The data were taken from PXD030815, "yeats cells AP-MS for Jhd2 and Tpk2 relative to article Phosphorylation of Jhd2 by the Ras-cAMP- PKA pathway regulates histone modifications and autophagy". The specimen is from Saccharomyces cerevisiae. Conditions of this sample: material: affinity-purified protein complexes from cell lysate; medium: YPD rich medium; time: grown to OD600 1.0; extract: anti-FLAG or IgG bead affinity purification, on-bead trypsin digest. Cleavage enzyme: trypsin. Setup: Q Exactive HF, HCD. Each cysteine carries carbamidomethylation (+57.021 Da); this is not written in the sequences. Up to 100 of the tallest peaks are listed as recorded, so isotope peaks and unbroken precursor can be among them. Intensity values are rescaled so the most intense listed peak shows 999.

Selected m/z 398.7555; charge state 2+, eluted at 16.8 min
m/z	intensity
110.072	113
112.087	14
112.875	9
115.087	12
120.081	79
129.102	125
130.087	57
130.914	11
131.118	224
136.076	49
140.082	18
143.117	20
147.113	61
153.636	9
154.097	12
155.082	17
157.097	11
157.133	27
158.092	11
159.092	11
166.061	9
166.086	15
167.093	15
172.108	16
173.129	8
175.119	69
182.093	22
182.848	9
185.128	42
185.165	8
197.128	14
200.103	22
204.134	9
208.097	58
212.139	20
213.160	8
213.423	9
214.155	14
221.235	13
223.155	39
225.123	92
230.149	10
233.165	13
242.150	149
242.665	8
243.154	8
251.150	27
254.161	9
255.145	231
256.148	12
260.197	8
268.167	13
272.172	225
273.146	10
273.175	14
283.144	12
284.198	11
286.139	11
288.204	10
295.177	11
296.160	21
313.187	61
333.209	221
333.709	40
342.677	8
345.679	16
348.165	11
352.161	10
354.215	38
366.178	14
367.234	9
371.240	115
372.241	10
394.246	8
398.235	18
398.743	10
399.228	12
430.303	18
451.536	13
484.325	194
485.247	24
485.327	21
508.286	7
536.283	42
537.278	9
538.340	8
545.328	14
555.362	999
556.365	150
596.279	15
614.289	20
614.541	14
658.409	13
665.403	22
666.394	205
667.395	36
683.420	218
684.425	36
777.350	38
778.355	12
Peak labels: 112.09 = imm R-NH3 | 157.13 = int. AI-CO | 158.09 = y1-NH3 | 172.11 = int. QA-CO | 175.12 = y1 | 185.13 = int. AI | 185.17 = int. IV-CO | 197.13 = int. VP | 200.10 = int. QA | 213.16 = int. IV | 214.16 = a2 | 225.12 = b2-NH3 | 242.15 = b2 | 242.67 = y4++ | 243.15 = b2 isotope | 254.16 = y2-H2O | 255.15 = y2-NH3 | 256.15 = y2-NH3 isotope | 272.17 = y2 | 273.18 = y2 isotope | 284.20 = int. AIV | 295.18 = b3-H2O | 296.16 = b3-NH3 | 313.19 = b3 | 354.22 = y3-NH3 | 371.24 = y3 | 372.24 = y3 isotope | 484.33 = y4 | 485.33 = y4 isotope | 538.34 = y5-NH3 | 555.36 = y5 | 556.37 = y5 isotope | 666.39 = y6-NH3 | 667.40 = y6-NH3 isotope | 683.42 = y6 | 684.43 = y6 isotope
Suggested sequence: IQAIVPR (very high, 99%)
Modified residues: none | Chemical formula: C36H65N11O9 | Intensity explained: 63% | Bond coverage: 6 of 6 | Observed mass: 795.496 Da | Stretches of unproven order: none